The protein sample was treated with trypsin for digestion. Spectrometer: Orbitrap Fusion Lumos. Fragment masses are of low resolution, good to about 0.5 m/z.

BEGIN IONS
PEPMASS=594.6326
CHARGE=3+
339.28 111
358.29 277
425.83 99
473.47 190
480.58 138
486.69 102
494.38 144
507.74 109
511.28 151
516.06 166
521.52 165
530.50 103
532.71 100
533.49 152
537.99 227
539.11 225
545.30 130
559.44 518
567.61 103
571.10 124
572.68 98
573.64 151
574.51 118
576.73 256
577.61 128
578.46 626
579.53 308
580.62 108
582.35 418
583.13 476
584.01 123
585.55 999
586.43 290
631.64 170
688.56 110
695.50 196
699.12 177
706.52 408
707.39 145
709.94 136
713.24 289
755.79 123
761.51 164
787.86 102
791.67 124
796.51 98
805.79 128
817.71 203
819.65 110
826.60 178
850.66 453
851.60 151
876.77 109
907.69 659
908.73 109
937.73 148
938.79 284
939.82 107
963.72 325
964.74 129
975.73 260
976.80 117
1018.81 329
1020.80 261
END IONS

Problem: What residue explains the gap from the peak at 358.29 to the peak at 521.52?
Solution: Peak-to-peak difference 163.23; matches tyrosine (Y), residue mass 163.06.

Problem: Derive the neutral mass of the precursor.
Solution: The neutral mass is 1780.876 Da, from (m/z − 1.00728) × 3.

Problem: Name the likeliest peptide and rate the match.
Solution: TAVNFANSTGLQGYPGGK
Certainty: high, 99%

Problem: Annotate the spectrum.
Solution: y_6 = 578.46; y_7 = 706.52; b_10 = 963.72; y_6 M+1 = 579.53; b_14^2+ = 713.24; y_4 = 358.29; y_14^2+ = 699.12; b_13^2+ = 631.64; y_5 = 521.52; b_15^2+ = 761.51; b_5 = 533.49; y_7 M+1 = 707.39; b_10 M+1 = 964.74; y_16^2+ = 805.79; y_8 = 819.65

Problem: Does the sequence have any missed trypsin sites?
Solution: Missed sites: 0.

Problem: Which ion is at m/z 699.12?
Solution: m/z 699.12 represents y_14^2+, namely the last 14 residues (FANSTGLQGYPGGK), charge 2+.

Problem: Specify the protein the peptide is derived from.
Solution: Chlorophyll a-b binding protein, chloroplastic (Lhcb6-1, D8SRZ1), residues 182 to 199.

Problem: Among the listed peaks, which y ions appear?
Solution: y4, y5, y6, y7, y8, y14 and y16.